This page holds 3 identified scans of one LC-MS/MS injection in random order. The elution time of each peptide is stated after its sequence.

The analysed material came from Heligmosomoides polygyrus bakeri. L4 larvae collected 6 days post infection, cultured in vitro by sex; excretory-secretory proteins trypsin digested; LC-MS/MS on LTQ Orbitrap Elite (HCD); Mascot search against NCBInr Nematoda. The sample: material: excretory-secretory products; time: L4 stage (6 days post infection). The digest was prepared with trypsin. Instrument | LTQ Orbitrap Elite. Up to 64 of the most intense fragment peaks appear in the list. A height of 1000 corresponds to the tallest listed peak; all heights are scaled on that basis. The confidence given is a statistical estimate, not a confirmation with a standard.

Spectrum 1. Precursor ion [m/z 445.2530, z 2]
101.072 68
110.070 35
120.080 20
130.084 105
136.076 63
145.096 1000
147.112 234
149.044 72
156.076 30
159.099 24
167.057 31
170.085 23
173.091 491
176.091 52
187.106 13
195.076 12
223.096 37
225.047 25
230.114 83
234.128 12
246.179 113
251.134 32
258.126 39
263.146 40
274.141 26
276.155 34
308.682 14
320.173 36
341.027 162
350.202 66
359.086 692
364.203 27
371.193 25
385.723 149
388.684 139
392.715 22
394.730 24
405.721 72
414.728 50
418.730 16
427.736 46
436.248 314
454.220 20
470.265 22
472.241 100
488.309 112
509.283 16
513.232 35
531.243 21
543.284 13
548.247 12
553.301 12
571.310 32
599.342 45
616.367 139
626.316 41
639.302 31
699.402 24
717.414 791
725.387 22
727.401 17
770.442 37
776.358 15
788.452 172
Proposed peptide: TATQEIVK [high]
Matched peaks:
101.07	imm. Q
130.08	y1-NH3+
145.10	a2+
147.11	y1+
173.09	b2+
230.11	internal-TQ
246.18	y2+
274.14	b3+
308.68	y5++
350.20	y6-H2O++
371.19	internal-QEI
385.72	y7-H2O++
394.73	y7++
436.25	p-H2O++
470.27	internal-QEIV
472.24	internal-TQEI
488.31	y4+
513.23	b5-H2O+
531.24	b5+
599.34	y5-NH3+
616.37	y5+
626.32	b6-H2O+
699.40	y6-H2O+
717.41	y6+
725.39	b7-H2O+
770.44	y7-H2O+
788.45	y7+
Recorded at 34.1 min

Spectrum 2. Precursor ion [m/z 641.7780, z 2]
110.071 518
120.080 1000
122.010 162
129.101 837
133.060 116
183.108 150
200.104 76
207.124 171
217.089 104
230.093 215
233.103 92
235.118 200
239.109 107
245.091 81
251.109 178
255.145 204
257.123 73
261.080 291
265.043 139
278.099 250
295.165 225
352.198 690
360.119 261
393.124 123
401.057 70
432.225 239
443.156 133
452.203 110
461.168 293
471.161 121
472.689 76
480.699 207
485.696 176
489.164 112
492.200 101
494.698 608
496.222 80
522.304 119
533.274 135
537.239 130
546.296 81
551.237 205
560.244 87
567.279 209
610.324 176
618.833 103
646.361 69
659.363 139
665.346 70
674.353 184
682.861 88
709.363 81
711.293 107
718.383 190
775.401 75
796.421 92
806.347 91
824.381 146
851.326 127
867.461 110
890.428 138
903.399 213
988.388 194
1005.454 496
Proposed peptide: C[Methylthio]KDDELTHLY [high]
Matched peaks:
110.07	imm. H
122.01	a1+
278.10	b2+
295.17	y2+
352.20	internal-LTH
393.12	b3+
432.23	y3+
485.70	b8-H2O++
494.70	b8++
533.27	y4+
551.24	b9++
567.28	y9++
646.36	y5+
775.40	y6+
851.33	b7+
890.43	y7+
988.39	b8+
1005.45	y8+
Recorded at 80.9 min

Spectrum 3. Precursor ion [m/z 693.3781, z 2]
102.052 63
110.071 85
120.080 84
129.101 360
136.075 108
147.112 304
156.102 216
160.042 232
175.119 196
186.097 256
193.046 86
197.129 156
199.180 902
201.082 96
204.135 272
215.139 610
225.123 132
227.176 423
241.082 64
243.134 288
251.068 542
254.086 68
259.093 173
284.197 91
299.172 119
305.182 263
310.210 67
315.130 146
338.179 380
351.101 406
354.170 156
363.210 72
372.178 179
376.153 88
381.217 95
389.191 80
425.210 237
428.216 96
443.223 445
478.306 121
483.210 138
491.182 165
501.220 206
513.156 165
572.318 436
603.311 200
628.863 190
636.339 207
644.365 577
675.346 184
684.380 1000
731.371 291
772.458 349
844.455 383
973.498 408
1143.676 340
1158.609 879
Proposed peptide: EIEELKPEITGK [high]
Matched peaks:
129.10	y1-H2O+
147.11	y1+
204.14	y2+
215.14	a2+
225.12	b2-H2O+
243.13	b2+
305.18	y3+
354.17	b3-H2O+
372.18	b3+
483.21	b4-H2O+
501.22	b4+
572.32	y10++
628.86	y11++
644.37	y6+
684.38	p-H2O++
772.46	y7+
Recorded at 63.0 min